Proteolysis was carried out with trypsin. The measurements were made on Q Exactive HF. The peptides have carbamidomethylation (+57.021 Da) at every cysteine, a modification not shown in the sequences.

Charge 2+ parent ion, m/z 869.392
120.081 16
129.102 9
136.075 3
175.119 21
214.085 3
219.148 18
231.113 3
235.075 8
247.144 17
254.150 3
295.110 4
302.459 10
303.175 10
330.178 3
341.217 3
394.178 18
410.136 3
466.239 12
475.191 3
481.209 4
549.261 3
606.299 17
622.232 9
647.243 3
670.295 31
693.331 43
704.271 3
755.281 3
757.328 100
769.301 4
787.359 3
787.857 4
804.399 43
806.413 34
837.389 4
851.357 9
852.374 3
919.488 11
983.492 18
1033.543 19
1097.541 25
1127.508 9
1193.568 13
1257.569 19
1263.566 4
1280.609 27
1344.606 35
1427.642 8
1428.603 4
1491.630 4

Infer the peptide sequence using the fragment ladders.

The precursor is at m/z 869.392, its charge is 2+, and its neutral mass is 1736.769 Da.

y series read C-terminus first; origin at water plus a proton (19.018):
y1 175.119: +156.101 = R
y2 303.175: +128.056 = Q
y3 466.239: +163.064 = Y
y5 670.295: +204.056 = a gap that could be G + M(+15.99)
y6 757.328: +87.033 = S
y8 983.492: +226.164 = maybe L/I + L/I
y9 1097.541: +114.049 = N
y10 1257.569: +160.028 = C(+57.02)
y11 1344.606: +87.037 = S
y12 1491.630: +147.024 = M(+15.99)
Remaining mass between the last y ion and MH+: 246.15 = a gap that could be F + V

The b-ion series, read from the N-terminus, with a start of 1.007 (one proton):
b2 247.144: +246.137 = a gap that could be F + V
b3 394.178: +147.034 = M(+15.99)
b4 481.209: +87.031 = S
b6 755.281: +274.072 = a gap that could be C(+57.02) + N

Combined: (246.137 Da)M[Oxidation]SCN(226.164 Da)S(204.056 Da)YQR. These steps give only the mass of each gap.

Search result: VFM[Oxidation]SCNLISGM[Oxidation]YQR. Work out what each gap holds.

Gap 246.137 -> VF (246.137)
Gap 226.164 -> LI (226.168)
Gap 204.056 -> GM[Oxidation] (204.057)
Peptide mass: 1736.768 Da (calculated).

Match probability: 99%
Peak labels:
mz,ion
120.081,imm F
136.075,imm Y
175.119,y1
219.148,a2
235.075,int(M[Oxidation]S)
247.144,b2
295.110,int(FM[Oxidation])
303.175,y2
330.178,b3-CH4SO
341.217,int(NLI)
394.178,b3
466.239,y3
481.209,b4
606.299,y5-CH4SO
670.295,y5
693.331,y6-CH4SO
755.281,b6
757.328,y6
806.413,y7-CH4SO
837.389,prec-CH4SO²⁺
983.492,y8
1033.543,y9-CH4SO
1097.541,y9
1193.568,y10-CH4SO
1257.569,y10
1344.606,y11
1427.642,y12-CH4SO
1491.630,y12